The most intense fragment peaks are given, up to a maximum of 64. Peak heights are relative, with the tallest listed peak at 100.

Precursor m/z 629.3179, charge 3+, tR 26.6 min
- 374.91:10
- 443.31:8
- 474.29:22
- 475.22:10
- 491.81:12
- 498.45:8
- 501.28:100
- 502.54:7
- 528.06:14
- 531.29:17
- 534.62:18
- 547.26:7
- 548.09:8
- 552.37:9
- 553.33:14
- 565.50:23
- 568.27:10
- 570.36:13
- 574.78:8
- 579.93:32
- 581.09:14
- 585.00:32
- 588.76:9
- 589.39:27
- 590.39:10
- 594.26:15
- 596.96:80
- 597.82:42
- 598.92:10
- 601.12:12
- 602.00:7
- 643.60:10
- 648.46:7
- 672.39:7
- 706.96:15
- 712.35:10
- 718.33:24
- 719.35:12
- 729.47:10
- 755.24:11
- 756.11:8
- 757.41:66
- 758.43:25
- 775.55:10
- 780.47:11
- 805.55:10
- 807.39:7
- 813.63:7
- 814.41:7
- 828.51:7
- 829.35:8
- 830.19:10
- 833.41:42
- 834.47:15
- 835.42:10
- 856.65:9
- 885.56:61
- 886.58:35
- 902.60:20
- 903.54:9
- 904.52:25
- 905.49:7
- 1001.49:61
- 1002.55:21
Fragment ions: 474.29 (y4); 589.39 (y5 +D); 718.33 (y6 +E); 833.41 (y7 +D); 904.52 (y8 +A); 1001.49 (y9 +P); 501.28 (y9²⁺); 565.50 (y10²⁺ +K); 813.63 (y14²⁺); 531.29 (b4); 757.41 (b6 +PE); 885.56 (b7 +K); 443.31 (b7²⁺); 491.81 (b8²⁺ +P); 585.00 (b10²⁺ +AD); 706.96 (b12²⁺ +ED); 856.65 (b15²⁺ +VAE); 729.47 (a6); 475.22 (y4 isotope); 590.39 (y5 isotope); 719.35 (y6 isotope); 758.43 (b6 isotope); 834.47 (y7 isotope); 886.58 (b7 isotope); 905.49 (y8 isotope); 1002.55 (y9 isotope)
Sequence: FLRNPEKPADEDVAER
Chance of being right: 99%
Formula: C81H128N24O28
Monoisotopic mass: 1884.9330 Da
Bond coverage: 10 of 15
Measured neutral mass: 1884.932 Da

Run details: The specimen is from Sus scrofa domesticus. The study characterises the proteomes of boar epididymal spermatozoa, ejaculated spermatozoa and seminal plasma to identify seminal plasma proteins bound to ejaculated sperm. Pooled samples from several boars were separated by SDS-PAGE into 20 gel bands each, and each band was analysed by nanoLC-MS/MS, in technical triplicate for the sperm samples. The sample: strain: Pietrain; material: ejaculated spermatozoa; health: mature fertile; fraction: gel band 3; extract: SDS extraction, SDS-PAGE in-gel tryptic digest. Proteolysis was carried out with trypsin. Mass spectrometer: LTQ Orbitrap Velos. Fragmentation method: CID. Fragments were measured at unit resolution, so match them within 0.5 m/z.